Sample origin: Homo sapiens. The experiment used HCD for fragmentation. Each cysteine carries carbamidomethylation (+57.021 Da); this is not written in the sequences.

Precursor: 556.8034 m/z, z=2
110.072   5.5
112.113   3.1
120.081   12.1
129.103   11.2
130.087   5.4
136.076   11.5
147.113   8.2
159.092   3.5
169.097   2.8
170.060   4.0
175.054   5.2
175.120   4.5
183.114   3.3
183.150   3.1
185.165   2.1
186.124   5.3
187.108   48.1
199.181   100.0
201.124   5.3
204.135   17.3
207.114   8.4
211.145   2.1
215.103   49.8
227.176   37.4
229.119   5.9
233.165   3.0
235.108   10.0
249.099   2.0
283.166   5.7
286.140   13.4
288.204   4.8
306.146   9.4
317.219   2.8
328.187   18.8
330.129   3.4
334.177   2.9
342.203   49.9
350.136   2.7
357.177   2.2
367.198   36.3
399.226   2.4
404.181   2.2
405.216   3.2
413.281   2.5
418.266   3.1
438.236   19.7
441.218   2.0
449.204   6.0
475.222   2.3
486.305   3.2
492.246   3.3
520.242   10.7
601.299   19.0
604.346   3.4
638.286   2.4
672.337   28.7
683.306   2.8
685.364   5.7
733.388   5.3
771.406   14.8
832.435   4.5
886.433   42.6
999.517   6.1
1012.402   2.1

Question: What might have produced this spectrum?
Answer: LLDVAYAYGK
Reliability: 99%
Lower-ranked matches: none

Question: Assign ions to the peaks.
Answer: y1 +K = 147.113; y2 +G = 204.135; y3 +Y = 367.198; y4 +A = 438.236; y5 +Y = 601.299; y6 +A = 672.337; y7 +V = 771.406; y8 +D = 886.433; y9 +L = 999.517; b2 +LL = 227.176; b3 +D = 342.203; y1-H2O = 129.103; y1-NH3 = 130.087; y2-H2O = 186.124; y2-NH3 = 187.108; a2 = 199.181; internal LD-CO = 201.124; internal AY-CO = 207.114; internal DV = 215.103; internal LD = 229.119; internal AY = 235.108; internal DVA = 286.140; internal AYA = 306.146; internal LDV = 328.187; internal VAY = 334.177; internal LDVA = 399.226; internal VAYA = 405.216; internal DVAY = 449.204; imm. Y = 136.076